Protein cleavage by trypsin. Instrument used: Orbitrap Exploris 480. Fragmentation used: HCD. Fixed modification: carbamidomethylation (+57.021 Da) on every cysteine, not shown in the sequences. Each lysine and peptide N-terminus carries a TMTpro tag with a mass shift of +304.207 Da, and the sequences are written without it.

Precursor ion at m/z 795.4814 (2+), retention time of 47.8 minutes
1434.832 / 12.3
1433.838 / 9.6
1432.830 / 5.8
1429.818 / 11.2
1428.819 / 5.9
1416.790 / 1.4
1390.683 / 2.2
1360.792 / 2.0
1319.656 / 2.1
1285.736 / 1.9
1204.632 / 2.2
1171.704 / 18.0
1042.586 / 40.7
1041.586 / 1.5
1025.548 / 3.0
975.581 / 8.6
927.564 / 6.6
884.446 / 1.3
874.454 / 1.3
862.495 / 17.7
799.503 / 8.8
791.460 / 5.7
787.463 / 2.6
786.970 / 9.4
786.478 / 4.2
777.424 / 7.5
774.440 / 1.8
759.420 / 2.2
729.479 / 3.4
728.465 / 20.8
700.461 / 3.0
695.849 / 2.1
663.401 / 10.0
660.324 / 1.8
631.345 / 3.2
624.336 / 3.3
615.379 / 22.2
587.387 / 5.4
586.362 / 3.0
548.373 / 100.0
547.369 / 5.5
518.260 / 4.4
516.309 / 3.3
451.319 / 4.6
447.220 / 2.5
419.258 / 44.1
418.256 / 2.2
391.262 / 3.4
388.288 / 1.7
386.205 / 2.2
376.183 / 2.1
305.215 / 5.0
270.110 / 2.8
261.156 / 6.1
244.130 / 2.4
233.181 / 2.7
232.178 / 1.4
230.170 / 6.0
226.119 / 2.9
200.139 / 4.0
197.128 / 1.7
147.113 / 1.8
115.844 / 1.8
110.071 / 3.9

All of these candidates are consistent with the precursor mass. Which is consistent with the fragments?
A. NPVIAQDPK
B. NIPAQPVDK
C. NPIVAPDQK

Choice A, NPVIAQDPK.

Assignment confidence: confident, 99%
What each peak is: 197.13 is PV internal; 305.22 is whole tag; 391.26 is a1; 419.26 is b1; 451.32 is y1; 516.31 is b2; 548.37 is y2; 586.36 is y8²⁺; 587.39 is a3; 615.38 is b3; 624.34 is PVIAQD internal; 663.40 is y3; 700.46 is a4; 728.47 is b4; 729.48 is b4 iso1; 774.44 is y4-NH3; 786.48 is parent-H2O²⁺; 786.97 is parent-NH3²⁺; 787.46 is parent-NH3²⁺ iso1; 791.46 is y4; 799.50 is b5; 862.50 is y5; 927.56 is b6; 975.58 is y6; 1042.59 is b7; 1171.70 is y8